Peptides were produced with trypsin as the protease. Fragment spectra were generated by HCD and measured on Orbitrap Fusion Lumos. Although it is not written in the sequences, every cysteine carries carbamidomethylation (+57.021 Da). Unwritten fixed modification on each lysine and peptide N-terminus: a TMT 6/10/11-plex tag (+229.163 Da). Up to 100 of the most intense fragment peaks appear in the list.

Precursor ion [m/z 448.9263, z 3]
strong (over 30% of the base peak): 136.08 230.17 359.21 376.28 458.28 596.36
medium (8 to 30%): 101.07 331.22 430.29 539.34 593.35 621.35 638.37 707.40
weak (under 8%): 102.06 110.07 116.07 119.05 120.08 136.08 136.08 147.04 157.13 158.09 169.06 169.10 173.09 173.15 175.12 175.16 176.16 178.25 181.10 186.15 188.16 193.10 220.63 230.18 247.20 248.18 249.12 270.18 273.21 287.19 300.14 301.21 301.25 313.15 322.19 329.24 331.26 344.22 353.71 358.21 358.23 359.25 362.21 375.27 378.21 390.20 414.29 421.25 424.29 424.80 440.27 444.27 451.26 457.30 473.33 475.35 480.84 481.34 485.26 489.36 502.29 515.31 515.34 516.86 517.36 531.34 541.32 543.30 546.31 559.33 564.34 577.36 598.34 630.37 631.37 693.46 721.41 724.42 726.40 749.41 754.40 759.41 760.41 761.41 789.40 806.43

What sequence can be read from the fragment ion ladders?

The neutral mass calculated from the precursor m/z 448.9263 and charge 3+ is 1343.757 Da.

y series | from C-terminus | start H2O + H+ (19.018):
y1 376.28: +357.26 = K(+229.16)
y2 539.34: +163.06 = Y
y3 596.36: +57.02 = G
y4 724.42: +128.06 = Q
Between the last y ion and the whole peptide (MH+): 620.34 = a stretch of undetermined residues

b ladder from the N-terminus, baseline proton = 1.007:
b1 359.21: +358.20 = E with the terminal +229.16
b2 458.28: +99.07 = V
b3 621.35: +163.07 = Y
b4 749.41: +128.06 = Q
b5 806.43: +57.02 = G
From the last b ion to the whole peptide (MH+, less water): 520.32 = a mass that would fit K(+229.16) + Y

Result: EVYQGYK, 1343.749 Da (calculated).

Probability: 99%
Interpreted peaks: 376.28 y1, 539.34 y2, 270.18 y2++, 596.36 y3, 724.42 y4, 359.21 b1, 458.28 b2, 621.35 b3, 749.41 b4, 806.43 b5, 359.25 y1-NH3, 707.40 y4-NH3, 440.27 b2-H2O, 789.40 b5-NH3, 331.22 a1, 430.29 a2, 593.35 a3, 721.41 a4, 101.07 imm. Q, 102.06 imm. E, 136.08 imm. Y, 230.17 intact tag